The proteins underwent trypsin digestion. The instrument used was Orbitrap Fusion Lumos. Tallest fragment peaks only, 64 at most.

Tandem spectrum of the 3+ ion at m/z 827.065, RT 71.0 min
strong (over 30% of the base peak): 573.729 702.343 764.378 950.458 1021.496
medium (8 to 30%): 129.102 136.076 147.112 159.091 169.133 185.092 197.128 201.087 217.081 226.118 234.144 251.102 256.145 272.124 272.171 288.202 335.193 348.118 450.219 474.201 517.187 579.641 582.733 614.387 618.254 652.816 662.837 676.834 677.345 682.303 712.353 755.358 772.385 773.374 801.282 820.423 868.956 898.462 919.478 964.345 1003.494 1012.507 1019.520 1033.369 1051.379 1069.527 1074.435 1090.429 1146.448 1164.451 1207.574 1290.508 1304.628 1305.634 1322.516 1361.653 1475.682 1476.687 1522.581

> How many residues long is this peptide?
Number of residues: 22.

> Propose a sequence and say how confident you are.
NK[Acetyl]GETAM[Oxidation]TINGPWAWSNIDTSK
Chance of being right: 0.85

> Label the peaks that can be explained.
{"147.11": "y1", "234.14": "y2", "335.19": "y3", "450.22": "y4", "677.35": "y6", "764.38": "y7", "950.46": "y8", "1021.50": "y9", "1207.57": "y10", "1304.63": "y11", "652.82": "y11++", "1361.65": "y12", "1475.68": "y13", "129.10": "y1-H2O", "159.09": "imm(W)", "1305.63": "y11 M+1", "1476.69": "y13 M+1"}

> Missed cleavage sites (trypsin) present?
None were missed.

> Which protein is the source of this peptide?
Maltose/maltodextrin-binding periplasmic protein (malE, P0AEX9, Escherichia coli), residues 244 to 265.

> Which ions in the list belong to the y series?
y1, y2, y3, y4, y6, y7, y8, y9, y10, y11, y12 and y13.

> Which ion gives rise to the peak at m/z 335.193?
m/z 335.193 represents y3, namely the last 3 residues (TSK), charge 1+.